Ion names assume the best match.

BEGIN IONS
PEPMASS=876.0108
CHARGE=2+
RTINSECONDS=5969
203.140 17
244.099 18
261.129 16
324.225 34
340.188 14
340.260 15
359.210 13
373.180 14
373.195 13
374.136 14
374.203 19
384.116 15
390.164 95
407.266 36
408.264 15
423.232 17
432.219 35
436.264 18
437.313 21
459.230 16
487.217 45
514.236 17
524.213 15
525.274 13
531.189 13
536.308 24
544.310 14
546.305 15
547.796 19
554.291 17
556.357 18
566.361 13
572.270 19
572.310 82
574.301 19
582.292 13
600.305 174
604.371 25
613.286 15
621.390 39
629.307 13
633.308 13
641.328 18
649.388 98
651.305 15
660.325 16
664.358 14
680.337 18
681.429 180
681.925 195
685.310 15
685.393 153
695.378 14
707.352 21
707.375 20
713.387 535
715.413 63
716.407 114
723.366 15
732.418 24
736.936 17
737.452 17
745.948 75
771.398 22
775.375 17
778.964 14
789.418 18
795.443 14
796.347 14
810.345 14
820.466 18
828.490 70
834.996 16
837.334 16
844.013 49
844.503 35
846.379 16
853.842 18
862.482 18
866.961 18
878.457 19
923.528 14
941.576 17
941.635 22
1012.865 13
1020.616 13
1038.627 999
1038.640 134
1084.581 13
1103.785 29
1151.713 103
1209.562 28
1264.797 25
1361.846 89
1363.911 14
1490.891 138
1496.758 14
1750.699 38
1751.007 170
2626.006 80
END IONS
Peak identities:
  261.129 b2
  324.225 internal PLL
  340.188 internal EPL
  374.136 internal M(ox)EP
  390.164 b3
  432.219 y4
  437.313 internal LLPL
  459.230 a4
  487.217 b4
  536.308 b5-CH4SO
  572.310 a5
  582.292 b5-H2O
  600.305 b5
  649.388 b6-CH4SO
  681.429 y13 2+
  681.925 y13 2+ M+1
  685.393 a6
  695.378 b6-H2O
  713.387 b6
  715.413 y7
  736.936 y14-H2O 2+
  745.948 y14 2+
  828.490 y8
  844.013 parent-CH4SO 2+
  923.528 b8
  941.576 y9
  1020.616 y10-H2O
  1038.627 y10
  1151.713 y11
  1264.797 y12
  1361.846 y13
  1490.891 y14
  1751.007 parent
Candidates:
  LM(ox)EPLLPLLGLIEGAR [very strong]
Mods: oxidation on M2
Calculated mass: 1750.0063 Da
Precursor mass error: +0.4 ppm
Share of listed intensity explained: 71%
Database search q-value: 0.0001
Measured neutral mass: 1750.007 Da
Residues whose order the peaks leave open: L1-M2, G10-I12, E13-R16

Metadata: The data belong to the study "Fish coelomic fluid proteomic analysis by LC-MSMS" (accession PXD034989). Protease: trypsin. The spectra were recorded on timsTOF Pro.